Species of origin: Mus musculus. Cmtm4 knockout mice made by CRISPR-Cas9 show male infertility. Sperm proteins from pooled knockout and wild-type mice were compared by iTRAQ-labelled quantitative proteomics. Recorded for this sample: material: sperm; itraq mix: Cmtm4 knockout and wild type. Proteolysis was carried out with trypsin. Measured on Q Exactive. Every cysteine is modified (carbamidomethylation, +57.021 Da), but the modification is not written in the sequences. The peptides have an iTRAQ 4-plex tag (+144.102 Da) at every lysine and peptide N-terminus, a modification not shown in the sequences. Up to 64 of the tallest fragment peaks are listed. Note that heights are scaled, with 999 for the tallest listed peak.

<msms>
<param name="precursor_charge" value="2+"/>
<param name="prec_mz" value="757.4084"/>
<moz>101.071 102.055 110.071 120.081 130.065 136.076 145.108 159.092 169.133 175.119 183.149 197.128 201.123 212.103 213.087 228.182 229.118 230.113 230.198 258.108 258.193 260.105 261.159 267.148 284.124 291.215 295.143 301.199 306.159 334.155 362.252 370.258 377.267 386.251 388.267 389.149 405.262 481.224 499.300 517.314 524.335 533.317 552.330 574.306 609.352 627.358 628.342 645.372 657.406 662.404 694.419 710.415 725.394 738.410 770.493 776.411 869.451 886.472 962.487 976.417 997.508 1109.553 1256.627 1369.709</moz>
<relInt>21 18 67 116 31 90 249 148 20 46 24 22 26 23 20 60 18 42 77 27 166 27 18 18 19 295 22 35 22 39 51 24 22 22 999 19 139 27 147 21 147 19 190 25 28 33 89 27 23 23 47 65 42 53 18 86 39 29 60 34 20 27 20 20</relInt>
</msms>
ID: LFFWMQEPK
P(correct): 0.99
Other candidates: none close
Mods: only the fixed ones
Formula: C69[13C]6H108N14[15N]2O15S
Calculated mass: 1512.8043 Da
Precursor mass error: -1.3 ppm
Intensity explained: 80%
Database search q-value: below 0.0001
Precursor neutral mass: 1512.802 Da
Peak labels: y1 291.215; y2 388.267; y3 517.314; y4 645.372; y5 776.411; y6 962.487; y7 1109.553; y8 1256.627; b1 258.193; b2 405.262; b3 552.330; b4 738.410; b5 869.451; b6 997.508; y2-H2O 370.258; y3-H2O 499.300; y4-H2O 627.358; y4-NH3 628.342; a1 230.198; a2 377.267; a3 524.335; a4 710.415; int. QE-CO 230.113; int. QE 258.108; int. MQ 260.105; int. FF-CO 267.148; int. FF 295.143; int. FW-CO 306.159; int. FW 334.155; int. MQE 389.149; int. FFW 481.224; Q immonium 101.071; E immonium 102.055; F immonium 120.081; W immonium 159.092; intact tag 145.108